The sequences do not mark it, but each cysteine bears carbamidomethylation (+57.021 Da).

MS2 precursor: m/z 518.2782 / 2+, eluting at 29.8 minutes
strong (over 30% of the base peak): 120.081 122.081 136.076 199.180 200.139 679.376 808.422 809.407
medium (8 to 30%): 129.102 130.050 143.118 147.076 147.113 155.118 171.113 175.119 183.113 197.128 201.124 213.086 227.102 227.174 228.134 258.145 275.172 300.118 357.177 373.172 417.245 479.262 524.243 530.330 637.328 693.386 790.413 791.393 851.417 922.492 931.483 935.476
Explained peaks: y1 +K (147.113), y2 +Q (275.172), y4 +GF (479.262), y6 +SL (679.376), y7 +E (808.422), b2 +NL (228.134), b3 +E (357.177), y1-H2O (129.102), y2-NH3 (258.145), y7-H2O (790.413), y7-NH3 (791.393), a2 (200.139), internal-LG-CO (143.118), internal-LG (171.113), internal-SL-H2O (183.113), internal-SL (201.124), imm(F) (120.081)
Best hit: NLESLGFQK, confident, 99%
Mods: none | Measured neutral mass: 1034.542 Da | Order not shown by the fragments: N1-L2, S4-L5, G6-F7

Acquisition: The proteins underwent trypsin digestion. Note that fragmentation was by HCD.